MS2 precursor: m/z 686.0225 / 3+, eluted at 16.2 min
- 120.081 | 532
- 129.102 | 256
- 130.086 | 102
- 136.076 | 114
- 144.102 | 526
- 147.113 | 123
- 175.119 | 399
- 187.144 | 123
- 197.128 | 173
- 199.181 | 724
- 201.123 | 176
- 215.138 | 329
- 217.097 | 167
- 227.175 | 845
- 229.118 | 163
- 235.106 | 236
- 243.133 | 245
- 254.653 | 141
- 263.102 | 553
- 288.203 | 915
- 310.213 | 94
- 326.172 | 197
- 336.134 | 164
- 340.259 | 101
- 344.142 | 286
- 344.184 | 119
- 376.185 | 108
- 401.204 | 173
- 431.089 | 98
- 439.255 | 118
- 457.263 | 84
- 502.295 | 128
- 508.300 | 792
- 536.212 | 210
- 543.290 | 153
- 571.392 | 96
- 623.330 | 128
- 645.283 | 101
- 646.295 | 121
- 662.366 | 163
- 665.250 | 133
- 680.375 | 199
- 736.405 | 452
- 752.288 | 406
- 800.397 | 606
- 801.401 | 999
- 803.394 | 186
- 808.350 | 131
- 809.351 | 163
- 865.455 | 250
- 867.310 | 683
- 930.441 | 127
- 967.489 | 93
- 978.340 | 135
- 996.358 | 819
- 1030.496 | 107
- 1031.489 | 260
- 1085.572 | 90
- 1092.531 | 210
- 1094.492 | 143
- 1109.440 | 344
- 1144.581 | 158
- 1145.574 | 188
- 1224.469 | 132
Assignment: TLQHSLPEEGVELDPHVR - probable, 90%
Modifications: none; Error: +3.5 ppm; Cleavages seen: 8 of 17; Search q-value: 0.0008; Observed mass: 2055.046 Da
Ion assignments:
175.119: y1
187.144: a2
197.128: b2-H2O
215.138: b2
254.653: y4++
326.172: b3-NH3
508.300: y4
623.330: y5
662.366: b6-H2O
680.375: b6
736.405: y6
865.455: y7
1092.531: b10

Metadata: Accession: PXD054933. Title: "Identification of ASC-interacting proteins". The sample originates from Mus musculus. Immunoprecipitation-mass spectrometry with an anti-ASC antibody was used to find proteins that interact with ASC during NLRP3 inflammasome stimulation. Wild-type and Asc knockout mouse bone marrow-derived macrophages were stimulated with LPS and ATP. The knockout IP serves as the background control. Sample details: material: bone marrow-derived macrophages; genotype: wild type; treatment: LPS plus ATP; dose: LPS 500 ng/mL, ATP 5 mM; extract: anti-ASC immunoprecipitation. The proteins had been digested by trypsin. Spectra from Q Exactive HF, fragmentation method HCD.